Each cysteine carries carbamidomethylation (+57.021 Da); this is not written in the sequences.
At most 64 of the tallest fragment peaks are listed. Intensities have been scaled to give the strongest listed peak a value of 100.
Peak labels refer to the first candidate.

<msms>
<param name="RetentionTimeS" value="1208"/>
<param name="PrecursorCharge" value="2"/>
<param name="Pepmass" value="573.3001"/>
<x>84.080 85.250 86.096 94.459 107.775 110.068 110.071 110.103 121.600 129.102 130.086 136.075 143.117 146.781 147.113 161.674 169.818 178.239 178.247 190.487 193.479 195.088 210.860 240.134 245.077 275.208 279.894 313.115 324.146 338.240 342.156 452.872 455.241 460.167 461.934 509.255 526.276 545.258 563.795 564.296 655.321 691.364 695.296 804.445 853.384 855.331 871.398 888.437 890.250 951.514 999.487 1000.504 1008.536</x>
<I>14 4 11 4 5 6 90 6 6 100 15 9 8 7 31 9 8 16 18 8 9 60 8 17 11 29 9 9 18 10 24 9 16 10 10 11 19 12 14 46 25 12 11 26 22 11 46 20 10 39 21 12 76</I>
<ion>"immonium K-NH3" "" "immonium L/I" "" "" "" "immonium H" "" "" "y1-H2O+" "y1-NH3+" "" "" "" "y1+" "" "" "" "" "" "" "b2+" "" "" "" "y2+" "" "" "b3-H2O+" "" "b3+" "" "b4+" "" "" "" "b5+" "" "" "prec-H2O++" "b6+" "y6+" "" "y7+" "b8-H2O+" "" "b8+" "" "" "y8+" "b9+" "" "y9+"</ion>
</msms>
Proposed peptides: {"HGFLAESEKK": "99%"}
Modifications: none
Calculated monoisotopic mass: 1144.5877 Da
Share of listed intensity explained: 70%
Cleavages seen: 8 of 9
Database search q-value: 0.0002
Protein's organism: Prevotella intermedia
Observed mass: 1144.586 Da

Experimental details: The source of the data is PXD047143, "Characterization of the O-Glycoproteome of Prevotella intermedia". organism=Prevotella intermedia ATCC 25611 = DSM 20706. Recorded for this sample: strain: ATCC 25611. Protease used: trypsin. Instrument: Orbitrap Fusion Lumos, HCD.